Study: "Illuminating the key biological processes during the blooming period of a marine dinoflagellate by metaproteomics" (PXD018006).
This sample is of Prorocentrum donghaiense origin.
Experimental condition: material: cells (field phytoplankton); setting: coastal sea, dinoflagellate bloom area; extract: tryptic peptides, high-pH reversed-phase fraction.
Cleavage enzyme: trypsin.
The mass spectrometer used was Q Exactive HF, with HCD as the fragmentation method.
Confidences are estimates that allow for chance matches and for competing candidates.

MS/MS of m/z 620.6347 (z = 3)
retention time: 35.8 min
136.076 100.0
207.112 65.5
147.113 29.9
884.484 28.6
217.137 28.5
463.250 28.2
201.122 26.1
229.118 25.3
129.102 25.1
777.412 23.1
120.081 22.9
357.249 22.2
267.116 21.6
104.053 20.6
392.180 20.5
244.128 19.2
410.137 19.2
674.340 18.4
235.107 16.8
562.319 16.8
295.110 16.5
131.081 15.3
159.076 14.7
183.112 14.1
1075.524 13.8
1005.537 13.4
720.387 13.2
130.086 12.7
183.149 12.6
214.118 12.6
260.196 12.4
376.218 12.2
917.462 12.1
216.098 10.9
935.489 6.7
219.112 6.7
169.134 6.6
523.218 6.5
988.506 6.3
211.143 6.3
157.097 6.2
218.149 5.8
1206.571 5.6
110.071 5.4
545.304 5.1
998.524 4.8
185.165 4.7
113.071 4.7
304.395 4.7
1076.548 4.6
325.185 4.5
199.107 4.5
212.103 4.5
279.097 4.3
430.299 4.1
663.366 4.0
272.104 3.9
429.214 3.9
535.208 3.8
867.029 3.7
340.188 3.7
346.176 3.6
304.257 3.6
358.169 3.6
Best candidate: LDYMIMSAGTGGTVSGTAK, confident
Modified residues: none
Molecular formula: C78H130N20O28S2
Monoisotopic mass: 1858.8805 Da
Precursor mass error: +1.0 ppm
Intensity explained: 57%
Bonds covered: 11 of 18
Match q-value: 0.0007
Neutral mass: 1858.882 Da
Matched peaks: 104.053 (imm M); 129.102 (y1-18); 130.086 (y1-17); 131.081 (int(SA-28)); 136.076 (imm Y); 147.113 (y1); 159.076 (int(SA)); 201.122 (a2); 216.098 (int(SAG)); 218.149 (y2); 229.118 (b2); 244.128 (int(VSG)); 267.116 (int(YM-28)); 279.097 (int(DY)); 295.110 (int(YM)); 376.218 (y4); 392.180 (b3); 410.137 (int(DYM)); 463.250 (y5); 523.218 (b4); 562.319 (y6); 663.366 (y7); 720.387 (y8); 777.412 (y9); 917.462 (y11-18); 988.506 (y12-18); 1206.571 (y14-18)